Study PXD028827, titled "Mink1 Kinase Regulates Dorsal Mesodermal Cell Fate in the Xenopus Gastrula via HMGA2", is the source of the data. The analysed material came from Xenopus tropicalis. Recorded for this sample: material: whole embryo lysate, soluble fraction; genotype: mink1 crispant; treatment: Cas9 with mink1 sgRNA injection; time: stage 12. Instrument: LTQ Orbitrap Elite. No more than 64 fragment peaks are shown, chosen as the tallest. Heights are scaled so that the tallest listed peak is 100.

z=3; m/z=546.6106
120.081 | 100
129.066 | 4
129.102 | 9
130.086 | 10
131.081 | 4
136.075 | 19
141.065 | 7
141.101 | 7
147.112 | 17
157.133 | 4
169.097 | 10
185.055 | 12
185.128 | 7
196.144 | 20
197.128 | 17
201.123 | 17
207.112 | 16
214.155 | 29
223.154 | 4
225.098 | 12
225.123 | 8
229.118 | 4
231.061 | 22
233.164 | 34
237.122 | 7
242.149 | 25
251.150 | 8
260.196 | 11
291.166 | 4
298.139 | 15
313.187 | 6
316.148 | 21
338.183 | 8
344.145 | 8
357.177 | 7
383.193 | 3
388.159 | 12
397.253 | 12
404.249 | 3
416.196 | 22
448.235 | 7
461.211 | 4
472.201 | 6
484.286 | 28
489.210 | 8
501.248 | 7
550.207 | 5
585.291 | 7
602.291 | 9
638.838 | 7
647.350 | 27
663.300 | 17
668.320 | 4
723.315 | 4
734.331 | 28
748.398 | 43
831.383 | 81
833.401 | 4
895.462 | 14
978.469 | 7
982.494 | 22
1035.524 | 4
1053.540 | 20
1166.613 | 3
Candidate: DN[+0.9840]LQLASFTYSHIK
Match confidence: 99%
Mods: deamidation on N2; Share of listed intensity explained: 62%; Residues the ladder does not order: D1-N2
Peak assignments:
- 120.081: imm. F
- 129.102: y1-H2O
- 130.086: y1-NH3
- 136.075: imm. Y
- 147.112: y1
- 157.133: internal LA-CO
- 185.128: internal LA
- 201.123: internal N[+0.9840]L-CO
- 214.155: internal LQ-CO
- 223.154: internal HI-CO
- 225.098: internal SH
- 229.118: internal N[+0.9840]L
- 231.061: b2
- 242.149: internal LQ
- 251.150: internal HI
- 260.196: y2
- 313.187: internal QLA
- 316.148: a3
- 338.183: internal SHI
- 344.145: b3
- 357.177: internal N[+0.9840]LQ
- 388.159: internal YSH
- 397.253: y3
- 448.235: y7²⁺
- 472.201: b4
- 484.286: y4
- 489.210: internal TYSH
- 501.248: internal YSHI
- 585.291: b5
- 638.838: y11-H2O²⁺
- 647.350: y5
- 748.398: y6
- 895.462: y7
- 982.494: y8
- 1035.524: y9-H2O
- 1053.540: y9
- 1166.613: y10